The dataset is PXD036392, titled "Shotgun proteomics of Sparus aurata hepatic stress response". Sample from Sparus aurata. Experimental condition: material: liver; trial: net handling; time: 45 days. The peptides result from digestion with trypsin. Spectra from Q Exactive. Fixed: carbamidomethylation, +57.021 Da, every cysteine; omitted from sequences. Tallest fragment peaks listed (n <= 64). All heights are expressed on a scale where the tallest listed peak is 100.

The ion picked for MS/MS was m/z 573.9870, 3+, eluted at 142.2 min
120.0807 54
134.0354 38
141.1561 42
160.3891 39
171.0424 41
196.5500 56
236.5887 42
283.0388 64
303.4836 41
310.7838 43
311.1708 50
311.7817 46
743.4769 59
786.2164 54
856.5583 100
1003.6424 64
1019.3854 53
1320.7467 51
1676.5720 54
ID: LNTAADMFLEVVLKR (fairly high)
Modifications: none; Formula: C77H130N20O22S; Monoisotopic mass: 1718.9389 Da; Error: +0.1 ppm; Intensity explained: 38%; Bonds covered: 4 of 14; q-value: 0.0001; Protein match: malate synthase (ugl, A0A671VCU3); Position in protein: 536-550; Organism: Sparus aurata; Order not shown by the fragments: L1-A4, A5-M7, E10-R15
Ion assignments:
F immonium: 120.0807
b3-H2O: 311.1708
y6: 743.4769
y7: 856.5583
y8: 1003.6424
y11: 1320.7467